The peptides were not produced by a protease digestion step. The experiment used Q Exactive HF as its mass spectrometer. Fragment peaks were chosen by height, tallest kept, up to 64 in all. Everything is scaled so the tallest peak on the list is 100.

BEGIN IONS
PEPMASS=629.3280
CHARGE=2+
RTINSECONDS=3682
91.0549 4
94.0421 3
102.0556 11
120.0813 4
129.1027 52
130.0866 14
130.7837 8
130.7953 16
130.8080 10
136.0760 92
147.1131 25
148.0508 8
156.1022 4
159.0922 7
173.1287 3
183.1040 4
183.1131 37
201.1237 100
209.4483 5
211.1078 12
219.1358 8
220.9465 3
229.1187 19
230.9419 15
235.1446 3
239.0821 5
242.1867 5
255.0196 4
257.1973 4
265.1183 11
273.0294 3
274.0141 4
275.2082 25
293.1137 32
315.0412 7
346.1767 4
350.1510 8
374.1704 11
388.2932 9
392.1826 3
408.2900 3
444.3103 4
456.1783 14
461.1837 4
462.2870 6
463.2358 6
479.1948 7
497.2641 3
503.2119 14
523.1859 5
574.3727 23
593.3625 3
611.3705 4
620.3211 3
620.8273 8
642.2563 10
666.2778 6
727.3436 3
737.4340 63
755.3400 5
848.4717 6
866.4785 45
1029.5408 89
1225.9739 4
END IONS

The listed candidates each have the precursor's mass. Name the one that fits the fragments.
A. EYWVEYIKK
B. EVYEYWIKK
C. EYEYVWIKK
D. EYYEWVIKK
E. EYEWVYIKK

Select B (EVYEYWIKK). Matched b and y ion counts: 5 for A, 9 for B, 5 for C, 5 for D and 4 for E.

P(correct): 0.99
Peak labels: 102.0556 is a1; 129.1027 is y1-H2O; 130.0866 is y1-NH3; 136.0760 is imm Y; 147.1131 is y1; 159.0922 is imm W; 201.1237 is a2; 211.1078 is b2-H2O; 229.1187 is b2; 242.1867 is internal IK; 257.1973 is y2-H2O; 265.1183 is internal YE-CO; 275.2082 is y2; 293.1137 is internal YE; 350.1510 is internal YW; 374.1704 is b3-H2O; 388.2932 is y3; 392.1826 is b3; 456.1783 is internal YEY; 461.1837 is internal EYW-H2O; 463.2358 is internal YWI; 479.1948 is internal EYW; 503.2119 is b4-H2O; 574.3727 is y4; 620.3211 is precursor-H2O 2+; 642.2563 is internal YEYW; 666.2778 is b5-H2O; 737.4340 is y5; 848.4717 is y6-H2O; 866.4785 is y6; 1029.5408 is y7